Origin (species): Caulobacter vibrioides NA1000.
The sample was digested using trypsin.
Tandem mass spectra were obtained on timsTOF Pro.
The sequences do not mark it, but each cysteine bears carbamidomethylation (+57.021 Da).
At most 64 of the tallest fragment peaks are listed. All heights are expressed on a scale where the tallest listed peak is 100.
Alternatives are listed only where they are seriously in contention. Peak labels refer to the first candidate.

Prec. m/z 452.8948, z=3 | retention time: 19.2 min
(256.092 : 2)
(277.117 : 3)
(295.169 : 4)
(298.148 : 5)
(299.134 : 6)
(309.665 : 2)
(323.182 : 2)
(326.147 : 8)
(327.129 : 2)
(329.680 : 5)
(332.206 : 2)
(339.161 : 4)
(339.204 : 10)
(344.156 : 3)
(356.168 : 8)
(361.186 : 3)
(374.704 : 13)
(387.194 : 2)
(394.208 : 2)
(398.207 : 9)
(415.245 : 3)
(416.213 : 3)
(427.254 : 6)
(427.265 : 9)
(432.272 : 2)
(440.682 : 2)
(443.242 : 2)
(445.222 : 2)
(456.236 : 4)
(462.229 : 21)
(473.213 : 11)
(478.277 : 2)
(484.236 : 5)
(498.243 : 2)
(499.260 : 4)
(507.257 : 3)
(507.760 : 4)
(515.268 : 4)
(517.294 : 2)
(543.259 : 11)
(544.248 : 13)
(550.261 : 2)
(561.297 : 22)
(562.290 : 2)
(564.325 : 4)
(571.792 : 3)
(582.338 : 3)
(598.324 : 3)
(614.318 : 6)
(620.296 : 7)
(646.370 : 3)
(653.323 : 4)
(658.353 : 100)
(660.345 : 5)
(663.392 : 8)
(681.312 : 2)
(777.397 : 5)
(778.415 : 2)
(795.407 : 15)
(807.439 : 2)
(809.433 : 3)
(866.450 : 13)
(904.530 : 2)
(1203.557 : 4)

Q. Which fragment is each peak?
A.
mz,ion
256.092,b(3)-17
326.147,b(4)-18
327.129,b(4)-17
329.680,y(6)^2
344.156,b(4)
356.168,int(FAH)
361.186,y(3)
398.207,y(7)^2
462.229,y(4)
473.213,b(5)-18
484.236,int(PVTAD)
507.257,y(9)^2
507.760,y(9)^2+i
544.248,b(6)-18
561.297,y(5)
562.290,y(11)-18^2
658.353,y(6)
681.312,b(7)-18
777.397,y(7)-18
795.407,y(7)
866.450,y(8)

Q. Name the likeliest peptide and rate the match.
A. {"QSGAFAHPVTADR": "confident, 99%"}

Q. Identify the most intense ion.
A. That peak, m/z 658.353, is y(6): the last 6 residues (PVTADR), charge 1+.

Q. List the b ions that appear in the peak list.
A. b4.

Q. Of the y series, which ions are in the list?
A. y3, y4, y5, y6, y7, y8 and y9.